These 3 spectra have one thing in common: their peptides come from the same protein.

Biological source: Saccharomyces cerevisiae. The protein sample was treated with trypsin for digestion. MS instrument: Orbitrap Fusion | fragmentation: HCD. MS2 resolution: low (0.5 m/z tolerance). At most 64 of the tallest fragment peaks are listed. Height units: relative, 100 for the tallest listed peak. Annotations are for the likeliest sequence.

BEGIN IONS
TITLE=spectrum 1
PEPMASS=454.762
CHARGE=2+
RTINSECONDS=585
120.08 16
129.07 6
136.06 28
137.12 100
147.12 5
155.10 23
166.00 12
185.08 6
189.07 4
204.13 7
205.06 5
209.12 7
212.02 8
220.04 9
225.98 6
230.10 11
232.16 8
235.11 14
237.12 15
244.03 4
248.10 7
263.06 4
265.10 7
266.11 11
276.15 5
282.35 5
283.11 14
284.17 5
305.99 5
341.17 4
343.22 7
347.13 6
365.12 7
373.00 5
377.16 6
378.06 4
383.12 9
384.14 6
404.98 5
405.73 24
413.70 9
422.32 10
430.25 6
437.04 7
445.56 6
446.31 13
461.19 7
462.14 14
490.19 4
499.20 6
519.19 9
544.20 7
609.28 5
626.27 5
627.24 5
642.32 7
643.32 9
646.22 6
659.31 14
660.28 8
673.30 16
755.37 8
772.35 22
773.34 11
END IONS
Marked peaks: [(155.10, "y1"), (283.11, "y2"), (430.25, "y3"), (544.20, "y4"), (659.31, "y5"), (772.35, "y6"), (365.12, "b3"), (626.27, "b5"), (137.12, "y1-H2O"), (265.10, "y2-H2O"), (266.11, "y2-NH3"), (642.32, "y5-NH3"), (755.37, "y6-NH3"), (232.16, "b2-H2O"), (347.13, "b3-H2O"), (461.19, "b4-H2O"), (462.14, "b4-NH3"), (609.28, "b5-NH3"), (120.08, "F immonium"), (660.28, "y5 iso1"), (773.34, "y6 iso1")]
What it could be:
1. K[Label:13C(6)15N(2)]LDNFQK[Label:13C(6)15N(2)] - firm

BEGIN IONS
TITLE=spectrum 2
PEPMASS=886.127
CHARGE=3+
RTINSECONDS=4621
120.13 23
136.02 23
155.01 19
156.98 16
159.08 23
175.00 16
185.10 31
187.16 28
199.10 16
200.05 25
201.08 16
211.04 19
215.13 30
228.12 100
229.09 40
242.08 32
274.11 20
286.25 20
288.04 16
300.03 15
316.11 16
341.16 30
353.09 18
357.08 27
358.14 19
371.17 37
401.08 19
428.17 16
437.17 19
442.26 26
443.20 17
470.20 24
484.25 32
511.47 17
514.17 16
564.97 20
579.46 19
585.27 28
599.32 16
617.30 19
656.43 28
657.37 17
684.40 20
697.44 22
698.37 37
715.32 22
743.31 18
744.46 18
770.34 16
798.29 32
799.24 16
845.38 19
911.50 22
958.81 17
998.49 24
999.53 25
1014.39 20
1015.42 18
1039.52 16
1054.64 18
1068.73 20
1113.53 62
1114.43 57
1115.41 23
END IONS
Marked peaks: [(155.01, "y1"), (242.08, "y2"), (371.17, "y3"), (484.25, "y4"), (684.40, "y6"), (798.29, "y7"), (911.50, "y8"), (998.49, "y9"), (1113.53, "y10"), (228.12, "b2"), (341.16, "b3"), (442.26, "b4"), (715.32, "b7"), (1014.39, "b10"), (211.04, "b2-NH3"), (656.43, "b13-H2O++"), (200.05, "a2"), (799.24, "y7 iso1")]
What it could be:
1. LNITSDALEGITTTIDSLNAELESK[Label:13C(6)15N(2)] - firm

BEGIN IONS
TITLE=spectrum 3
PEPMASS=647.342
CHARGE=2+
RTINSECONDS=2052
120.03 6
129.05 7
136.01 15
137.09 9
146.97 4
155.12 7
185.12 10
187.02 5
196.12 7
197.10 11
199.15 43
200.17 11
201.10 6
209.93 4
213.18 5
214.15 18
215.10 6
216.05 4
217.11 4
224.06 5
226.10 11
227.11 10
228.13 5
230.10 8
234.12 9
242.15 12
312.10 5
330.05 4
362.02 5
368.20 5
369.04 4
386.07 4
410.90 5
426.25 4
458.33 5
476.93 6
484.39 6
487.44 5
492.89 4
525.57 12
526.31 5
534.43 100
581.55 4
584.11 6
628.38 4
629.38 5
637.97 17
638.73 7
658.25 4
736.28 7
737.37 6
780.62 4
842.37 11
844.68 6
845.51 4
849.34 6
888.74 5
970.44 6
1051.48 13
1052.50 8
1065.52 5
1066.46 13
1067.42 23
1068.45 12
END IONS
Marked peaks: [(155.12, "y1"), (242.15, "y2"), (484.39, "y4"), (842.37, "y7"), (970.44, "y8"), (1067.42, "y9"), (534.43, "y9++"), (227.11, "b2"), (1052.50, "b9"), (224.06, "y2-H2O"), (199.15, "a2"), (1068.45, "y9 iso1")]
What it could be:
1. LIPQENDLESK[Label:13C(6)15N(2)] - firm

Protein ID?
Structural maintenance of chromosomes protein 3 (SMC3, P47037).

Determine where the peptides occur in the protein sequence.
LNITSDALEGITTTIDSLNAELESK (819-843), LIPQENDLESK (844-854), KLDNFQK (925-931).

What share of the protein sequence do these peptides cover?
43/1230 residues (3%).